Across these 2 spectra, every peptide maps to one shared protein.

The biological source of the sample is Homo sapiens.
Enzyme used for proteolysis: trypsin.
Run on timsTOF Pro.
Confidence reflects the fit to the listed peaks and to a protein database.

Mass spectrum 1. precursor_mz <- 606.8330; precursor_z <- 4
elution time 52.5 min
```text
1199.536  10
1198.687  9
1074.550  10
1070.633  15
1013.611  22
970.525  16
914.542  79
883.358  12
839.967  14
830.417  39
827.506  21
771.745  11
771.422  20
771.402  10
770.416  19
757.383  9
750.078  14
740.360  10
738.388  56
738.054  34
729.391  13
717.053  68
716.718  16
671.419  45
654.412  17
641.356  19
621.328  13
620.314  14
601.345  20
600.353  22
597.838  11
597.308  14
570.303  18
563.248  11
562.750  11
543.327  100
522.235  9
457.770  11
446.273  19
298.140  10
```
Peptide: IVSGM(ox)LEHETIQGVSGVKPTGLR (prob. 98%)
Peaks accounted for: 446.27 (y4) | 457.77 (y9++) | 543.33 (y5) | 671.42 (y6) | 738.05 (y21+++) | 738.39 (y21+++ iso1) | 827.51 (y8) | 839.97 (y16++) | 914.54 (y9) | 1013.61 (y10) | 1070.63 (y11) | 1198.69 (y12)

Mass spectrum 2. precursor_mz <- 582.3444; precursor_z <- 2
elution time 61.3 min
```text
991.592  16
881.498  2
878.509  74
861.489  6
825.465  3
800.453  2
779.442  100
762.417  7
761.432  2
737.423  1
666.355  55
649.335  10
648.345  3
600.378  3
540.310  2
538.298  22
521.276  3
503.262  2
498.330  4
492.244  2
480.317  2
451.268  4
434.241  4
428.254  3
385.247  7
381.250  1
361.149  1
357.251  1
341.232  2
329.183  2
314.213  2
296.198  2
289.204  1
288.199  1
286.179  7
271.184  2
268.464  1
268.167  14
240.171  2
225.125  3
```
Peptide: ATIVLQSYLR (prob. 99%)
Peaks accounted for: 268.17 (b3-H2O) | 286.18 (b3) | 288.20 (y2) | 329.18 (LQS internal) | 357.25 (a4) | 385.25 (b4) | 434.24 (y3-NH3) | 451.27 (y3) | 480.32 (b5-H2O) | 492.24 (LQSY internal) | 498.33 (b5) | 521.28 (y4-NH3) | 538.30 (y4) | 648.35 (y5-H2O) | 649.34 (y5-NH3) | 666.36 (y5) | 761.43 (y6-H2O) | 762.42 (y6-NH3) | 779.44 (y6) | 861.49 (y7-NH3) | 878.51 (y7) | 991.59 (y8)

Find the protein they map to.
Unconventional myosin-Va (MYO5A, Q9Y4I1).